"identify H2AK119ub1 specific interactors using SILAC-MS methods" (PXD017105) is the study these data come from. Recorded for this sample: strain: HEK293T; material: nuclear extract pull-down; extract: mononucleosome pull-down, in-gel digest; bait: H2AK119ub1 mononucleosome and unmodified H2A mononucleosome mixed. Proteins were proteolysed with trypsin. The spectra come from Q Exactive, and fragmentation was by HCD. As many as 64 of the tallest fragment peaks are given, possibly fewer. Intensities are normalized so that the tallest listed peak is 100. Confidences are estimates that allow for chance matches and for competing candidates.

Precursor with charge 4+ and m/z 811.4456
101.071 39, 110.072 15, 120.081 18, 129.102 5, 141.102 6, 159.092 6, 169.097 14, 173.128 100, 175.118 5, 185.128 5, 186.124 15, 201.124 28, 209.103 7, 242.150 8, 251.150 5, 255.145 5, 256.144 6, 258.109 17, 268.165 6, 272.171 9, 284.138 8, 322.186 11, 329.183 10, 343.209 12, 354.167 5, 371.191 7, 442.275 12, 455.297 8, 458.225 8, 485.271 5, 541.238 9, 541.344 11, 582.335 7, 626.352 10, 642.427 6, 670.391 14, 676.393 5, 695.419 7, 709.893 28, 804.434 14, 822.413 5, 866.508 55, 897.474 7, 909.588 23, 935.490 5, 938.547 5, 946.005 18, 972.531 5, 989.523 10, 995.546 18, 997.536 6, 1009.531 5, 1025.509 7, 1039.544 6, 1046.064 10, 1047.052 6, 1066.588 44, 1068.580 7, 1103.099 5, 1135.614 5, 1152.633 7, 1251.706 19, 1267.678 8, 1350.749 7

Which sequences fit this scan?
1) SLQELFLAHILSPWGAEVK[+57.0215]AEPVEVVAPR - probable

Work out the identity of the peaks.
* 175.118 = y1
* 272.171 = y2
* 343.209 = y3
* 442.275 = y4
* 541.344 = y5
* 670.391 = y6
* 866.508 = y8
* 995.546 = y9
* 1066.588 = y10
* 1251.706 = y11
* 626.352 = y11++
* 1350.749 = y12
* 804.434 = y15++
* 897.474 = y16++
* 946.005 = y17++
* 989.523 = y18++
* 1046.064 = y19++
* 201.124 = b2
* 329.183 = b3
* 458.225 = b4
* 1039.544 = b9
* 1152.633 = b10
* 255.145 = y2-NH3
* 1135.614 = b10-NH3
* 173.128 = a2
* 141.102 = AP-CO internal
* 169.097 = AP internal
* 185.128 = LA internal
* 209.103 = AH internal
* 242.150 = LQ internal
* 251.150 = HI internal
* 256.144 = PW-CO internal
* 258.109 = QE internal
* 268.165 = VAP internal
* 284.138 = PW internal
* 322.186 = LAH internal
* 371.191 = LQE internal
* 485.271 = AEVK[+57.0215] internal
* 541.238 = PWGAE internal
* 101.071 = imm. Q
* 110.072 = imm. H
* 120.081 = imm. F
* 159.092 = imm. W

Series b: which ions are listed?
b2, b3, b4, b9 and b10.